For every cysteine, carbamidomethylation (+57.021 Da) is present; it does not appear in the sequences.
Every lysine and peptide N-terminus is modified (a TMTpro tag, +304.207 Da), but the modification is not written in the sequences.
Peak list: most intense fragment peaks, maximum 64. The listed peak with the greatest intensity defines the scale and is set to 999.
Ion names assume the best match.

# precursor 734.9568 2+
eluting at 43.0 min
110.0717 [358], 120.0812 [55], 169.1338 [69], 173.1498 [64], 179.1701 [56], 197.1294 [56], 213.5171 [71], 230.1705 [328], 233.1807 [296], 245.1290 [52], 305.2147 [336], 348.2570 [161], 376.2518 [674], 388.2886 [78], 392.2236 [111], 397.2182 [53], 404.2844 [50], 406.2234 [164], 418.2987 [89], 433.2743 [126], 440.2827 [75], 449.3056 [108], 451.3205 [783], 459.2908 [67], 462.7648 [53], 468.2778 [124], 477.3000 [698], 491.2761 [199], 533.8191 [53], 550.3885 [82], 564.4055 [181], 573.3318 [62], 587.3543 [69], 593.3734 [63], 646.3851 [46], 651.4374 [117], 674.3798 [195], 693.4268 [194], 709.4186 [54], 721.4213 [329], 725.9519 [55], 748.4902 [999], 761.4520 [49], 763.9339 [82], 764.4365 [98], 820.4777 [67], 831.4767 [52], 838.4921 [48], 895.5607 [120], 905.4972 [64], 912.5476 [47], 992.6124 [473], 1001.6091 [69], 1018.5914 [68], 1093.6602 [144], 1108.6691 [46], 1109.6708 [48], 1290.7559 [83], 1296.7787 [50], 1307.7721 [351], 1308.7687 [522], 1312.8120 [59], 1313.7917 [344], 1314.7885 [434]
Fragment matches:
451.3205  y1
564.4055  y2
651.4374  y3
748.4902  y4
895.5607  y5
992.6124  y6
1093.6602  y7
376.2518  b1
477.3000  b2
721.4213  b4
1018.5914  b7
459.2908  b2-H2O
348.2570  a1
449.3056  a2
693.4268  a4
725.9519  p-H2O(2+)
245.1290  internal PF
120.0812  imm(F)
305.2147  tag ion
Peptide call: ATPFPSLK
Match confidence: 99%
Mods: only the fixed ones
Monoisotopic mass: 1467.8946 Da
Error: +3.0 ppm
Matched intensity: 50%
Protein's organism: Homo sapiens
Order not fixed by the main ion series: none

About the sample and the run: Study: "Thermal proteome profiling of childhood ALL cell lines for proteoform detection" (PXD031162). Sample organism: Homo sapiens. Experimental condition: material: cells; health: childhood B cell precursor acute lymphoblastic leukemia; extract: soluble protein after heat treatment; fraction: 57. Proteins were proteolysed with trypsin. Mass spectrometer: Q Exactive HF. Fragmentation method: HCD.